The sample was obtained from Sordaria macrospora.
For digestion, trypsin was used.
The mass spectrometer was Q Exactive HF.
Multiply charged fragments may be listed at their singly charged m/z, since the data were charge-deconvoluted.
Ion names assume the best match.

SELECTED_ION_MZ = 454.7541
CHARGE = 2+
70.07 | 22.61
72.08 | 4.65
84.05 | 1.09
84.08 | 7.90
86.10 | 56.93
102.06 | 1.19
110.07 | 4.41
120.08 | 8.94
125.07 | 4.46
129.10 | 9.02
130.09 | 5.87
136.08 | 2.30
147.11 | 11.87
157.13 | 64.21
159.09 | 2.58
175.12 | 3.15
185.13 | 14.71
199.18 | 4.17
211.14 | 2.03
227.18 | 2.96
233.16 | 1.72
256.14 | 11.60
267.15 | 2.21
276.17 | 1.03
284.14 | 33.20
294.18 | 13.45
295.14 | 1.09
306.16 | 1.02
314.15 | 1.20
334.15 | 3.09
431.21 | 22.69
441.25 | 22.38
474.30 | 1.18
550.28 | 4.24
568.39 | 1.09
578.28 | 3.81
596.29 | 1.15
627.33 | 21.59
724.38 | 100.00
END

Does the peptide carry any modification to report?
No modifications to list.

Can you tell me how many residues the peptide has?
A total of 7 residues.

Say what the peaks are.
70.07  immonium P
84.08  immonium K-NH3
86.10  immonium L/I
120.08  immonium F
129.10  y1-H2O
130.09  y1-NH3
147.11  y1
157.13  a2
159.09  immonium W
185.13  b2
211.14  LP internal
256.14  PW-CO internal
267.15  FF-CO internal
276.17  y2-H2O
284.14  PW internal
294.18  y2
295.14  FF internal
306.16  WF-CO internal
334.15  WF internal
431.21  PWF internal
441.25  y3
578.28  PWFF internal
627.33  y4
724.38  y5

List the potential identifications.
ALPWFFK - 99%

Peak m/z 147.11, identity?
The peak at m/z 147.11 is assigned to y1, which represents the last residue (K), charge 1+.

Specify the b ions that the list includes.
b2.